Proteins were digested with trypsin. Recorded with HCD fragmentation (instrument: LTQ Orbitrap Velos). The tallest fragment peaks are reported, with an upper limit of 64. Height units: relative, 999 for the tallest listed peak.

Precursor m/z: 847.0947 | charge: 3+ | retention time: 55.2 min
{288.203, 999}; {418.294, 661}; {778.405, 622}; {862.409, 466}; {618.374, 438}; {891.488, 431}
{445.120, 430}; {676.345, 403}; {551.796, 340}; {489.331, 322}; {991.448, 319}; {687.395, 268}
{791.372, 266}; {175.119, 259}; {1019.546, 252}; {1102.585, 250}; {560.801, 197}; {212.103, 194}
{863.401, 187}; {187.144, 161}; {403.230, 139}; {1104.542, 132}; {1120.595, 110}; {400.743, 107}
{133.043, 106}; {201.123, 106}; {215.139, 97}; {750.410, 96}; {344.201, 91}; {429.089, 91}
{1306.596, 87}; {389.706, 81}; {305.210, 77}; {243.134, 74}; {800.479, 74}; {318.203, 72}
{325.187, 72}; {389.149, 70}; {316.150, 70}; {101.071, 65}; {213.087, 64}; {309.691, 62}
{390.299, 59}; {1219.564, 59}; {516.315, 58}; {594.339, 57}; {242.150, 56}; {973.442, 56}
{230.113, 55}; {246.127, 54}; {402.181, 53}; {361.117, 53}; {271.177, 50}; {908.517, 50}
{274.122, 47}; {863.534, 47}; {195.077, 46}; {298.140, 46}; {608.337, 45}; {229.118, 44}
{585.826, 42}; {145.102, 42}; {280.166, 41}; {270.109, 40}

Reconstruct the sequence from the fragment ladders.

The precursor is at m/z 847.0947, its charge is 3+, and its neutral mass is 2538.262 Da.

y ions read from the C-terminal end; the starting point is water plus a proton (19.018):
y1 175.119: +156.101 = R
y2 288.203: +113.084 = L/I
y3 403.230: +115.027 = D
y4 516.315: +113.085 = L/I
y5 676.345: +160.030 = C(+57.02)
y6 791.372: +115.027 = D
y7 862.409: +71.037 = A
y8 991.448: +129.039 = E
y9 1104.542: +113.094 = L/I
y10 1219.564: +115.022 = D
y11 1306.596: +87.032 = S
From the last y ion to the intact peptide (MH+): 1232.67 = a gap of unknown composition

b ladder, starting at 1.007 for a proton, read from the N-terminus:
b1 418.294: +417.287 = L/I with the terminal +304.21
b2 489.331: +71.037 = A
b3 618.374: +129.043 = E
b4 778.405: +160.031 = C(+57.02)
b5 891.488: +113.083 = L/I
b6 1019.546: +128.058 = Q
b7 1120.595: +101.049 = T

b 1120.595 plus y 1306.596 differs from the neutral mass plus two protons by 113.09 = L/I

The peptide in the match is [+304.2054]-IAEC[+57.0215]LQTISDLEADC[+57.0215]LDLR, at 2538.261 Da by calculation. Note that the steps do not separate L from I.

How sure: confident, 99%
Peak assignments:
288.20 y2
418.29 b1
778.41 b4
862.41 y7
618.37 b3
891.49 b5
676.35 y5
489.33 b2
991.45 y8
791.37 y6
175.12 y1
1019.55 b6
1102.59 b7-H2O
212.10 internal QT-H2O
863.40 y7 isotope
187.14 internal TI-CO
403.23 y3
1104.54 y9
1120.60 b7
133.04 C(cam) immonium
201.12 internal IS
215.14 internal TI
750.41 a4
1306.60 y11
305.21 cleaved tag
243.13 internal LE
389.15 internal DC[+57.0215]L
316.15 internal ISD
101.07 Q immonium
390.30 a1
1219.56 y10
516.32 y4
242.15 internal LQ
973.44 y8-H2O
230.11 internal QT
246.13 internal C[+57.0215]L-CO
402.18 internal C[+57.0215]LQ
361.12 internal AEC[+57.0215]
271.18 y2-NH3
274.12 internal C[+57.0215]L
298.14 internal ISD-H2O
229.12 internal DL